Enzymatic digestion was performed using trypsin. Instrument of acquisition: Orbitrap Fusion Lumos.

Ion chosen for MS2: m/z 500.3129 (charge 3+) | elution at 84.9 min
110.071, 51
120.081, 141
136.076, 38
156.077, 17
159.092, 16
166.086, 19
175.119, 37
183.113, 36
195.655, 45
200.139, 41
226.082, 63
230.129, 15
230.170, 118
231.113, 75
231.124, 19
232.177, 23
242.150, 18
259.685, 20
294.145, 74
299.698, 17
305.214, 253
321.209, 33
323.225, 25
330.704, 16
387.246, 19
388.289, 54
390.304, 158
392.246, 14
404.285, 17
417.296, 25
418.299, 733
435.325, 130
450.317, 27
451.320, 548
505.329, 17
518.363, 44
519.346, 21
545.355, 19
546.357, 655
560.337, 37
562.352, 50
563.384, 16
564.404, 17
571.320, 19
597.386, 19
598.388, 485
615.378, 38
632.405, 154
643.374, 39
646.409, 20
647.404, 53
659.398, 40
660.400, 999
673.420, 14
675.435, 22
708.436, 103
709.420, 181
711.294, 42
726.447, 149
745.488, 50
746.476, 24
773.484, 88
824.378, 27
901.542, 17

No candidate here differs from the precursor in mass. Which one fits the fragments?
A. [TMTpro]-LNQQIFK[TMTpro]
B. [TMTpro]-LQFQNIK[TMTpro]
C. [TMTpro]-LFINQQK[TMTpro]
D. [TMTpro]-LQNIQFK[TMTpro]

D, namely [TMTpro]-LQNIQFK[TMTpro].

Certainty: near certain
Fragment assignments:
mz,ion
660.400,b3
418.299,b1
546.357,b2
451.320,y1
598.388,y2
305.214,whole tag
709.420,y3-NH3
390.304,a1
632.405,a3
726.447,y3
120.081,immonium F
708.436,y3-H2O
773.484,b4
745.488,a4
518.363,a2
643.374,b3-NH3
242.150,IQ internal
299.698,y2++
901.542,b5